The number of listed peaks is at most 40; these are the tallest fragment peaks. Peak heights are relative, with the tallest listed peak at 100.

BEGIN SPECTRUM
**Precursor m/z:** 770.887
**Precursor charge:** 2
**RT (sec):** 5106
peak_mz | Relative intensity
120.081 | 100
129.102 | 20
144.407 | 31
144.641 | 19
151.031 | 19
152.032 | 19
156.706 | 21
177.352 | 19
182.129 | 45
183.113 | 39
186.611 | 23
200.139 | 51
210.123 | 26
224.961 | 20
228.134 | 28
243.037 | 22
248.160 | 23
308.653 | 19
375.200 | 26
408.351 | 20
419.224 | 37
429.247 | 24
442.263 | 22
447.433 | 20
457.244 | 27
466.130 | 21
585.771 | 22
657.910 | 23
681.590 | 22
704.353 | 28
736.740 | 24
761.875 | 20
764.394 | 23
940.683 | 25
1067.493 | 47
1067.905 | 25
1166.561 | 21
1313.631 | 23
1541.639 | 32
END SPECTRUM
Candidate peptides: {"QVFVFTDGEVGNTK": 0.90}
Modifications: none
Matched intensity: 44%
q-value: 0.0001
Observed mass: 1539.759 Da
Order not shown by the fragments: Q1-V2, F5-D7, G8-V10, G11-N12, T13-K14
Assignments: [(248.160, "y2"), (419.224, "y4"), (704.353, "y7"), (1067.493, "y10"), (1166.561, "y11"), (1313.631, "y12"), (228.134, "b2"), (375.200, "b3"), (129.102, "y1-H2O"), (210.123, "b2-H2O"), (457.244, "b4-NH3"), (200.139, "a2"), (761.875, "precursor-H2O^2+"), (120.081, "immonium F")]

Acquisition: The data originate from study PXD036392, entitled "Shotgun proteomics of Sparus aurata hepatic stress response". The sample was taken from Sparus aurata. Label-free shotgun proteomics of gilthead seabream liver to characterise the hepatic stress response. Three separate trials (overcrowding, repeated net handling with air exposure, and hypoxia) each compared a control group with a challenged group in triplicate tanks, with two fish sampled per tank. Recorded for this sample: material: liver; trial: overcrowding; time: 54 days. The peptides result from digestion with trypsin. The mass spectrometer used for acquisition was Q Exactive.